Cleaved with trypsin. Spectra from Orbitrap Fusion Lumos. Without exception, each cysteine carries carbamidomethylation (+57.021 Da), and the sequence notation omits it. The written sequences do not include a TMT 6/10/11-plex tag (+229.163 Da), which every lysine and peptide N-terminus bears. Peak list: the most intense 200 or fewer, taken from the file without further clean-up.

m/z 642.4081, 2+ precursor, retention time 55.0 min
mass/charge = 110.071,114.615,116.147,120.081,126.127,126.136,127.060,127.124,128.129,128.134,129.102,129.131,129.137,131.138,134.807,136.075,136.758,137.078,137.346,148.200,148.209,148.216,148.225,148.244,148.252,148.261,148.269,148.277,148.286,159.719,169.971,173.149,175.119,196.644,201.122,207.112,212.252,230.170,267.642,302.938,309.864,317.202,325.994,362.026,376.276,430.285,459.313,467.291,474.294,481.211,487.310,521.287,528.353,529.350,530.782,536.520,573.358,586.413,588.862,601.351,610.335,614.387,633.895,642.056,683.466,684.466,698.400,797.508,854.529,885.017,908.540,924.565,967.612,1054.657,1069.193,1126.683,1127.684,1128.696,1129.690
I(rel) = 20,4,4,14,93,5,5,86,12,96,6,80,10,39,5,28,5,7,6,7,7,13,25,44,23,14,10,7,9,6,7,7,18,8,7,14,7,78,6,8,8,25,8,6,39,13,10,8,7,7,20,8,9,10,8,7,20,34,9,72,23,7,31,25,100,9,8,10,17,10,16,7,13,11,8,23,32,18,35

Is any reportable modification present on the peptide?
No modification to report.

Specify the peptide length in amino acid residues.
Peptide length = 8 residues.

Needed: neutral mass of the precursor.
1282.802 Da, which is the difference m/z − 1.00728 multiplied by 2.

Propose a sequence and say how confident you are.
SLGNPPLK [99%]

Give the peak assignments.
y4+ (683.466), reporter (128.134), reporter (126.127), reporter (127.124), reporter (129.131), whole tag (230.170), b4+ (601.351), reporter (131.138), y1+ (376.276), y3+ (586.413), precursor-NH3++ (633.895), b1+ (317.202), a4+ (573.358), b3+ (487.310), y6+ (854.529), b7+ (908.540), y7+ (967.612), b2+ (430.285), reporter (128.129), a3+ (459.313), y5+ (797.508), reporter (129.137), y4+ isotope (684.466), b5+ (698.400), reporter (126.136)

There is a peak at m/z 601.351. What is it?
m/z 601.351 is due to b4+, that is, the first 4 residues (SLGN), charge 1+.